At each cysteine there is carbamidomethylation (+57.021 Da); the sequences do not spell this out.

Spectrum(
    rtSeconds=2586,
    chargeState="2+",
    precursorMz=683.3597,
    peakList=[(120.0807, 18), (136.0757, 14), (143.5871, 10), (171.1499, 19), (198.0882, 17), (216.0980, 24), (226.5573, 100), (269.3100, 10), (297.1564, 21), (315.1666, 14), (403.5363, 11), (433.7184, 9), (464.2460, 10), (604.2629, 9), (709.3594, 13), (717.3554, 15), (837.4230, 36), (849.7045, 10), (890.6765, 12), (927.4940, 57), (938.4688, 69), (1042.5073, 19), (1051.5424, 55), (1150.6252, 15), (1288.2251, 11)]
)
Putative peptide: NTVLTGATGGTAFR - highly likely, 90%
Mods: none; Molecular formula: C58H96N18O20; Matched intensity: 38%; Backbone bonds with an ion: 5 of 13; Protein match: Uncharacterized protein (FOMPIDRAFT_1023367, S8EDJ6); Precursor neutral mass: 1364.705 Da
Peak annotations:
- y7, 709.36
- y9 +GA, 837.42
- y10 +T, 938.47
- y12 +VL, 1150.63
- b2 +NT, 216.10
- b3 +V, 315.17
- b2-H2O, 198.09
- b3-H2O, 297.16
- F immonium, 120.08

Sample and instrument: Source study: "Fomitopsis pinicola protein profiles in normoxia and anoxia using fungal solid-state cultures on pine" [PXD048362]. The sample was taken from Fomitopsis pinicola. The protease used was trypsin. Instrument for these spectra: Orbitrap Exploris 480.